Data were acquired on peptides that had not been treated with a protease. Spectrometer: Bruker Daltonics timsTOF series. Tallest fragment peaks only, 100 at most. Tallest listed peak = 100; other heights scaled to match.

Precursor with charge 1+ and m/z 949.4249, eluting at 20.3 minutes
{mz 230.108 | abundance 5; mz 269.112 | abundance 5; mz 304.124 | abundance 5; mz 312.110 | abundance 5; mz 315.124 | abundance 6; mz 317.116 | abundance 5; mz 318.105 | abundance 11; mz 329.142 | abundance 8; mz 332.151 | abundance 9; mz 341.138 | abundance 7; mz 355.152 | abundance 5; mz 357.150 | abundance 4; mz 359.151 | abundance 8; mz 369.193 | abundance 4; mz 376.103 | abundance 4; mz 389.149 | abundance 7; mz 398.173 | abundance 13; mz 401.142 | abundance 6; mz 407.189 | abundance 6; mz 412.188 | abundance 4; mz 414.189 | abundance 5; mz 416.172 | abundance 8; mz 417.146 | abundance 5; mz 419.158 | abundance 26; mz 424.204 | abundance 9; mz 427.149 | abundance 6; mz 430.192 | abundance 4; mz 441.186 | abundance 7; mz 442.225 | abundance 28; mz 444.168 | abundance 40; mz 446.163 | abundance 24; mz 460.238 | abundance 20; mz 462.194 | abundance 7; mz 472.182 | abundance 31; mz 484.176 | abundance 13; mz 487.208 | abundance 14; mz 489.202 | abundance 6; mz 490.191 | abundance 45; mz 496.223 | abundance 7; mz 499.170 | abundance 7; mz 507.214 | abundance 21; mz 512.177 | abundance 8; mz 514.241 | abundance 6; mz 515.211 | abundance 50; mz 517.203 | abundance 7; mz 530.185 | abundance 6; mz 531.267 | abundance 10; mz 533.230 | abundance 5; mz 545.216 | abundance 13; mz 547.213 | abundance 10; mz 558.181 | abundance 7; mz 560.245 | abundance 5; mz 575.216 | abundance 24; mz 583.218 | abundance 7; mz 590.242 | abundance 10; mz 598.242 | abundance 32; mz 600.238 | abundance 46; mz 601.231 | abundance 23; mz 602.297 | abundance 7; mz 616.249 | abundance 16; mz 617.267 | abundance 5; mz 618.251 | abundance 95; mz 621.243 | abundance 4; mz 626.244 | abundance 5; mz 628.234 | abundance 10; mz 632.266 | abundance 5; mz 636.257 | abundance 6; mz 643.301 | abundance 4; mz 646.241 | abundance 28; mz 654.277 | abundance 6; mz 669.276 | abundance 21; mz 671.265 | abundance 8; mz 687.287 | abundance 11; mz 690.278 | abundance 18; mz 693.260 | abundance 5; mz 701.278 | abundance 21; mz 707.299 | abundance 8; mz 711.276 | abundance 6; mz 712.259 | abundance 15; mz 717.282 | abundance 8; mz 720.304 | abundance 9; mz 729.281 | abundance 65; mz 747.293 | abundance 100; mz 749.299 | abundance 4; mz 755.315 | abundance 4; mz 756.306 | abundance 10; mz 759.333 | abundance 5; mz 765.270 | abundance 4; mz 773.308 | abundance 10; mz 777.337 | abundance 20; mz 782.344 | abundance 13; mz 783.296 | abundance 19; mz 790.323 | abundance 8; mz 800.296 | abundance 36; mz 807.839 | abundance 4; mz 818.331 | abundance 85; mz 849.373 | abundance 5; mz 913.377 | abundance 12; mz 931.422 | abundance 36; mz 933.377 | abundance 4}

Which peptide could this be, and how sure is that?
1. TAMDAQEAL | near certain, 99%

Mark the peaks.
{"b7": 747.293, "b6": 618.251, "b8": 818.331, "b7-H2O": 729.281, "b6-H2O": 600.238, "b5": 490.191, "int DAQE": 444.168, "precursor-H2O": 931.422, "b5-H2O": 472.182, "y4-H2O": 442.225, "b4": 419.158, "int MDAQ": 446.163, "b6-NH3": 601.231, "y4": 460.238, "y7": 777.337, "int AMD": 318.105, "y5": 531.267, "int AQE": 329.142, "int AMDA": 389.149, "a5": 462.194, "y5-NH3": 514.241, "int DAQ": 315.124, "b4-H2O": 401.142, "b3": 304.124, "y7-H2O": 759.333}

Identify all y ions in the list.
y4, y5 and y7.

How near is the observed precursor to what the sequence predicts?
Since the calculated m/z is 949.4295, the error works out to -4.9 ppm.